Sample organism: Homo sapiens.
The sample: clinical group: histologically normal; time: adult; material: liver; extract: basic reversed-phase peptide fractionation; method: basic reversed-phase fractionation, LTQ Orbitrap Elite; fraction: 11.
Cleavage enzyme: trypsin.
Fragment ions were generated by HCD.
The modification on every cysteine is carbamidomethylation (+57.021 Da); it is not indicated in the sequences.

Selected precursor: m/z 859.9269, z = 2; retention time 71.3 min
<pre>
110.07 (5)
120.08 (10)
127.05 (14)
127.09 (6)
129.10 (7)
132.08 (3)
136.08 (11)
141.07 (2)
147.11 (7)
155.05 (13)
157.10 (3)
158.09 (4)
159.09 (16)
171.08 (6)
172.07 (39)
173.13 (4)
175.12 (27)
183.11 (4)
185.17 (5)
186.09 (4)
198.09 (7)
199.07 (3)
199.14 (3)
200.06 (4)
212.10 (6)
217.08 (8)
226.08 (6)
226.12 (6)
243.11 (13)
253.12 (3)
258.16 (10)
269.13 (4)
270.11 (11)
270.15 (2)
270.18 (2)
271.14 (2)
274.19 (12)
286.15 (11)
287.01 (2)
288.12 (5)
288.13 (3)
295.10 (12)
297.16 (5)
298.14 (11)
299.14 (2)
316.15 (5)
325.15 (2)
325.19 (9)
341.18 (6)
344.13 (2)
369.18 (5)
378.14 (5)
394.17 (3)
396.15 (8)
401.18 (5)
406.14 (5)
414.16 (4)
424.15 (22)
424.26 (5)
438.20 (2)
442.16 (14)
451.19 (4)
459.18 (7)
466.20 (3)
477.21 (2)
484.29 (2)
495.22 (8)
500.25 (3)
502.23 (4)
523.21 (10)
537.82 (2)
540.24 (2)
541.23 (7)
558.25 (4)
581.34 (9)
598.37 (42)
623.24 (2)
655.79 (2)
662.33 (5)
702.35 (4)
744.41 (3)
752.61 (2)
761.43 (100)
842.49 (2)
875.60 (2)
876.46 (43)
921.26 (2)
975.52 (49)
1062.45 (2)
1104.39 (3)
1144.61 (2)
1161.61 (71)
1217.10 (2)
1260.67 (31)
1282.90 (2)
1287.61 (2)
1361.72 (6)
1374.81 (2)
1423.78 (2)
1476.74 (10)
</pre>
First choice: GNAN[+0.9840]TVWVDYPNIVR 99%
Molecular formula: C77H115N21O24; Precursor error: -1.8 ppm; Intensity explained: 70%; Protein's organism: Homo sapiens
Fragment ions: 136.08 is immonium Y | 155.05 is b2-17 | 158.09 is y1-17 | 159.09 is immonium W | 172.07 is b2 | 175.12 is y1 | 186.09 is int NA | 199.07 is int N[+0.9840]T-18 | 212.10 is int PN | 217.08 is int N[+0.9840]T | 226.08 is b3-17 | 243.11 is b3 | 258.16 is int VW-28 | 270.11 is int AN[+0.9840]T-18 | 274.19 is y2 | 286.15 is int VW | 288.12 is int AN[+0.9840]T | 298.14 is int N[+0.9840]TV-18 | 316.15 is int N[+0.9840]TV | 325.19 is int PNI | 401.18 is int WVD | 424.26 is int PNIV | 442.16 is b5-17 | 459.18 is b5 | 484.29 is y4-17 | 500.25 is int VWVD | 502.23 is int N[+0.9840]TVW | 540.24 is b6-18 | 541.23 is b6-17 | 558.25 is b6 | 581.34 is y5-17 | 598.37 is y5 | 744.41 is y6-17 | 761.43 is y6 | 876.46 is y7 | 975.52 is y8 | 1161.61 is y9 | 1260.67 is y10 | 1361.72 is y11 | 1476.74 is y12